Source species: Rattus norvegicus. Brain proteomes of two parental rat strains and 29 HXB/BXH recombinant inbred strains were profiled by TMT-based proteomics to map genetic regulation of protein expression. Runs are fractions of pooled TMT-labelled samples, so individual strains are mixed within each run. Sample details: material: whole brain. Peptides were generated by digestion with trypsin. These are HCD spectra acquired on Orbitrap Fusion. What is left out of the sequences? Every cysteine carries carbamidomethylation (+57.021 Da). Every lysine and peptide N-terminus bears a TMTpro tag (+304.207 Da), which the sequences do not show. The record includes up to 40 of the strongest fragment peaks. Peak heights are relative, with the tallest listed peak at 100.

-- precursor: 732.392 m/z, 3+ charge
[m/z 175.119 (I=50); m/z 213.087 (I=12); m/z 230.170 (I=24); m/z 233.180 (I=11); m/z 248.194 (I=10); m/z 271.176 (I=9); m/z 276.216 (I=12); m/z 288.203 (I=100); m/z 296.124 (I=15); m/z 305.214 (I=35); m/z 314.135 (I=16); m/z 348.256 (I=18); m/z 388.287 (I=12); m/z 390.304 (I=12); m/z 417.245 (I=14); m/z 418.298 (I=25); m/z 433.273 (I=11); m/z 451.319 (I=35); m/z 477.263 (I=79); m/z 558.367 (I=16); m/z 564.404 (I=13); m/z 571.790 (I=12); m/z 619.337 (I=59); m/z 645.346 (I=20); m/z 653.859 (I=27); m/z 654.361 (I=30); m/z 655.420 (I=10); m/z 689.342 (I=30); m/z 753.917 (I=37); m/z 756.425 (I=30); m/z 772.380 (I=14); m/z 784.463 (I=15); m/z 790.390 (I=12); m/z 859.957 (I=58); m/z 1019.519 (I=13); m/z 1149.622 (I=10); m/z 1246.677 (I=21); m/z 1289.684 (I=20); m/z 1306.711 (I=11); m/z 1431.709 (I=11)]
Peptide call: GDPDTVPPAERPLEELR, probability 99%
PTMs: only the fixed ones | Formula: C89[13C]7H156N24[15N]2O32 | Matched intensity: 64% | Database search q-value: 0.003 | Protein: Reticulon-2 (Rtn2, Q6WN19) | Organism: Rattus norvegicus | Precursor neutral mass: 2194.154 Da | Residues whose order the peaks leave open: G1-D2, P3-D4, P7-R11, P12-E14
Annotation: 288.203 is y2; 477.263 is b2; 859.957 is y15^2; 175.119 is y1; 753.917 is y13^2; 305.214 is tag ion; 654.361 is y11^2 iso1; 689.342 is b4; 756.425 is y6; 653.859 is y11^2; 645.346 is y11-NH3^2; 1289.684 is y11-NH3; 314.135 is internal PDT; 296.124 is internal PDT-H2O; 772.380 is b5-H2O; 417.245 is y3; 213.087 is internal DP; 790.390 is b5; 1306.711 is y11; 271.176 is y2-NH3